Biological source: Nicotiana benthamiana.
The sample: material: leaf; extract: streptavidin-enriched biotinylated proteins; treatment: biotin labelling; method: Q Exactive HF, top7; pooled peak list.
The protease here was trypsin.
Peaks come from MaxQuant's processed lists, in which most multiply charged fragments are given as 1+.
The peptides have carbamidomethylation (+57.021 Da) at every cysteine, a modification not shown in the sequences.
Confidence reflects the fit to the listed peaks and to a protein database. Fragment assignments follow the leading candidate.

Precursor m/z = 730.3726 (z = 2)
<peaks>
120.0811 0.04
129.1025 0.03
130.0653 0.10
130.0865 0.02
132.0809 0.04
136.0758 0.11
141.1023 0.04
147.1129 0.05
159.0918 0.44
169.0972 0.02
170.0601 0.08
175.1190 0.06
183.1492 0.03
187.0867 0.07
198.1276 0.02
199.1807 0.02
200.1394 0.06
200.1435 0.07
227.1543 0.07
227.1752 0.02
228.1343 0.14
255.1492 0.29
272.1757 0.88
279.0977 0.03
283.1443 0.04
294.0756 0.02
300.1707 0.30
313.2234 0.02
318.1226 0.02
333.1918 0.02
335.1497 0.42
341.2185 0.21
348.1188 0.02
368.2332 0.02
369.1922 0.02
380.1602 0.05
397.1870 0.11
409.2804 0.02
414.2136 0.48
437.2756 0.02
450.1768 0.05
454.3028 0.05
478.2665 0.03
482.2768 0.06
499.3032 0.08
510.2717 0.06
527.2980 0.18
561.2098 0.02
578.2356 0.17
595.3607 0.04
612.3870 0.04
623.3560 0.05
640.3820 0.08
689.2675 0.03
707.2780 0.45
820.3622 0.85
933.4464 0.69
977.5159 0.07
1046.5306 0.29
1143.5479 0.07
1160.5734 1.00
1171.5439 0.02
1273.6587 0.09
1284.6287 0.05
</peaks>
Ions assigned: 175.1190 [y1]; 335.1497 [y2]; 450.1768 [y3]; 578.2356 [y4]; 707.2780 [y5]; 820.3622 [y6]; 933.4464 [y7]; 1046.5306 [y8]; 1160.5734 [y9]; 1273.6587 [y10]; 300.1707 [b2]; 414.2136 [b3]; 527.2980 [b4]; 640.3820 [b5]; 318.1226 [y2-NH3]; 561.2098 [y4-NH3]; 689.2675 [y5-H2O]; 1143.5479 [y9-NH3]; 397.1870 [b3-NH3]; 510.2717 [b4-NH3]; 623.3560 [b5-NH3]; 272.1757 [a2]; 499.3032 [a4]; 612.3870 [a5]; 199.1807 [internal-LL-CO]; 200.1394 [internal-IN-CO]; 227.1752 [internal-LL]; 228.1343 [internal-IN]; 341.2185 [internal-INL]; 454.3028 [internal-INLL]; 159.0918 [imm(W)]
Best hit: WINLLIEQDCR
Estimated confidence: 0.99
Runners-up: none close
Calculated mass: 1458.7289 Da
Precursor error: +1.2 ppm
Matched intensity: 82%
Backbone bonds with an ion: 10 of 10
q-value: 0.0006
Stretches of unproven order: none